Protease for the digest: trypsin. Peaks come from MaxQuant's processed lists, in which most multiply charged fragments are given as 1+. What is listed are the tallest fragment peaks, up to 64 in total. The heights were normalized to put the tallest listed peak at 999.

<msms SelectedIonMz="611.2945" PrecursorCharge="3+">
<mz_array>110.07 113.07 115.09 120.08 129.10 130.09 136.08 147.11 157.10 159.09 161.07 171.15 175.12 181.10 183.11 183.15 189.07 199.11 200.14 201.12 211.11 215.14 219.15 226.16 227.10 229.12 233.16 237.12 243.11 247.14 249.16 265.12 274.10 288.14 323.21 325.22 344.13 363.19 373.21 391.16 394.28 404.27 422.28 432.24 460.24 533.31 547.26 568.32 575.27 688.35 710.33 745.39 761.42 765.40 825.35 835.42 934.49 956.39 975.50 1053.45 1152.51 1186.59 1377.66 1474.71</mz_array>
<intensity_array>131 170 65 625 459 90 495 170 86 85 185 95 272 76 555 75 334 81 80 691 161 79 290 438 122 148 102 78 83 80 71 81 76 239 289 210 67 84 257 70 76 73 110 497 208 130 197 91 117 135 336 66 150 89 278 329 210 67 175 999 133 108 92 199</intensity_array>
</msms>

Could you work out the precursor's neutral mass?
By the relation M = (m/z − 1.00728) × 3, M is 1830.862 Da.

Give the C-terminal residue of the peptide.
Arginine, written R.

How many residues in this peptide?
Peptide length = 15 residues.

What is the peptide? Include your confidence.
{"EVEPPKVPMDYDWAR": "very strong"}

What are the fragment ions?
136.08: Y immonium
159.09: W immonium
175.12: y1
201.12: a2
211.11: b2-H2O
229.12: b2
323.21: PPK internal
325.22: PKV internal
344.13: PMD internal
422.28: PPKV internal
432.24: y3
710.33: y5
761.42: b7-H2O
825.35: y6
956.39: y7
1053.45: y8
1152.51: y9
1377.66: y11
1474.71: y12

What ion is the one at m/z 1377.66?
That's y11 at m/z 1377.66, in other words the last 11 residues (PKVPMDYDWAR), charge 1+.